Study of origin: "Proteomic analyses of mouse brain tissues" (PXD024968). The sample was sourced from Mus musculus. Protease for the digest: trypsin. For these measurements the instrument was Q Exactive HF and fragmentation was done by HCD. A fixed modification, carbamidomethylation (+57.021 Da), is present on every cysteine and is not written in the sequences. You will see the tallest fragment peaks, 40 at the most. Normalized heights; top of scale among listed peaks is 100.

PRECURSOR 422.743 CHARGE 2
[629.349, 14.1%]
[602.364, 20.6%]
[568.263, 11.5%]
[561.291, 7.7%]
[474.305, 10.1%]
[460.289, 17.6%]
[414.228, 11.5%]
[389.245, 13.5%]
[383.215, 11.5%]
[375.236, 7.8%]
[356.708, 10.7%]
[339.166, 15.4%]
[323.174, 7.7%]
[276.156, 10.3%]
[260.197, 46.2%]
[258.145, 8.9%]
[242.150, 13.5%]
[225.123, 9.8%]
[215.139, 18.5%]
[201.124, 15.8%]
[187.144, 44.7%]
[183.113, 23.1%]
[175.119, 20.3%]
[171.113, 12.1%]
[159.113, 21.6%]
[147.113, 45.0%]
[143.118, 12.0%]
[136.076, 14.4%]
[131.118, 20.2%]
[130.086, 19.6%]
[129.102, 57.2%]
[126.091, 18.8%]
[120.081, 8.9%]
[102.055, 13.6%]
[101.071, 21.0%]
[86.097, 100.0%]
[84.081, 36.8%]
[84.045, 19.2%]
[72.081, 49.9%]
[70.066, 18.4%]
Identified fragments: 72.081 V immonium, 84.045 E-H2O immonium, 84.081 K-NH3 immonium, 86.097 L/I immonium, 101.071 Q immonium, 102.055 a1, 129.102 y1-H2O, 130.086 y1-NH3, 147.113 y1, 201.124 a2, 258.145 y2-H2O, 276.156 y2, 339.166 b3-H2O, 389.245 y3, 414.228 parent-NH3 2+
Likeliest peptide: EVQVIEK (about even, 60%) / another sequence or form (about even, 40%)